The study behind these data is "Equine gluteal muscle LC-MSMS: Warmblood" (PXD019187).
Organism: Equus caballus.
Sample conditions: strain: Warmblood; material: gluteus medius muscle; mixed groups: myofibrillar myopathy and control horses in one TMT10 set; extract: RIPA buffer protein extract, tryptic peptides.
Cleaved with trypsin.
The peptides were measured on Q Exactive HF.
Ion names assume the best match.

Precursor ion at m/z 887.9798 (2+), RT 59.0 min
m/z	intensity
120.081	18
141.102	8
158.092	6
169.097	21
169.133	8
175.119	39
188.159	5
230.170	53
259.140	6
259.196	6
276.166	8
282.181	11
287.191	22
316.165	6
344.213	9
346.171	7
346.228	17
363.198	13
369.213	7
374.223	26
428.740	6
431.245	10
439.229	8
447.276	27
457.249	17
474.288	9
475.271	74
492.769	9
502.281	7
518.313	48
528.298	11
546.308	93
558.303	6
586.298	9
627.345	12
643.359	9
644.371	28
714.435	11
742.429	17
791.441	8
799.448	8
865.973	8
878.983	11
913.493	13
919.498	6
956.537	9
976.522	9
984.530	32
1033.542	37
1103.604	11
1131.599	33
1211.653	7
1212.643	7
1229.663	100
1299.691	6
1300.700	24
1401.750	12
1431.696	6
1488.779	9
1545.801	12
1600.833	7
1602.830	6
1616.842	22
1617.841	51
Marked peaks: 175.119 (y1+) | 276.166 (y2+) | 363.198 (y3+) | 644.371 (y6+) | 791.441 (y7+) | 919.498 (y9+) | 976.522 (y10+) | 1033.542 (y11+) | 1229.663 (y13+) | 1300.700 (y14+) | 1401.750 (y15+) | 1488.779 (y16+) | 287.191 (b1+) | 374.223 (b2+) | 475.271 (b3+) | 546.308 (b4+) | 643.359 (b5+) | 742.429 (b6+) | 799.448 (b7+) | 913.493 (b9+) | 984.530 (b10+) | 1131.599 (b11+) | 1299.691 (b13+) | 158.092 (y1-NH3+) | 259.140 (y2-NH3+) | 346.171 (y3-NH3+) | 627.345 (y6-NH3+) | 1211.653 (y13-H2O+) | 1212.643 (y13-NH3+) | 528.298 (b4-H2O+) | 259.196 (a1+) | 346.228 (a2+) | 447.276 (a3+) | 518.313 (a4+) | 714.435 (a6+) | 956.537 (a10+) | 1103.604 (a11+) | 878.983 (precursor-H2O++) | 141.102 (internal-AP-CO) | 169.097 (internal-AP) | 282.181 (internal-PAI) | 316.165 (internal-AFP) | 369.213 (internal-TAPV) | 439.229 (internal-PVGGGA) | 120.081 (immonium F) | 230.170 (whole tag)
Shortlist:
* (tmt)-GSTAPVGGGAFPAISTR - confident, 99%
Mods: a TMT 6/10/11-plex tag on the N-terminus; Calculated mass: 1773.9576 Da; Share of listed intensity explained: 82%; Organism: Equus caballus; Observed mass: 1773.945 Da; Residues the ladder does not order: P12-A13